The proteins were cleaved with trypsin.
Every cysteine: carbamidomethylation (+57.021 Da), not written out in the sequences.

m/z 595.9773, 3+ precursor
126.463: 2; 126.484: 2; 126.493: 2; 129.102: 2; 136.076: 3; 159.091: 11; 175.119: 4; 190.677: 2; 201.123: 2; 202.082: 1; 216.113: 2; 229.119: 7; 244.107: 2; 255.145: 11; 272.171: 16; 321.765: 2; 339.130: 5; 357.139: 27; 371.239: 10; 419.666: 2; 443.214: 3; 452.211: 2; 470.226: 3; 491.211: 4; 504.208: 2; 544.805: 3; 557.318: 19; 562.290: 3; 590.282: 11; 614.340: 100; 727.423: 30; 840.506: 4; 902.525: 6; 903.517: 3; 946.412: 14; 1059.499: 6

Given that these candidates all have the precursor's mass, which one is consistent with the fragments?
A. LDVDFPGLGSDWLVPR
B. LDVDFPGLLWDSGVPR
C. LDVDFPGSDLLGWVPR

C, peptide LDVDFPGSDLLGWVPR. Matches (b and y ions) = 6 for A, 6 for B and 12 for C.

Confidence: 99%
Identified fragments:
- 175.119: y1+
- 272.171: y2+
- 371.239: y3+
- 557.318: y4+
- 614.340: y5+
- 727.423: y6+
- 840.506: y7+
- 229.119: b2+
- 443.214: b4+
- 590.282: b5+
- 946.412: b9+
- 1059.499: b10+
- 255.145: y2-NH3+
- 201.123: a2+
- 562.290: a5+
- 216.113: internal GW-CO
- 244.107: internal GW
- 357.139: internal PGSD
- 470.226: internal PGSDL
- 159.091: W immonium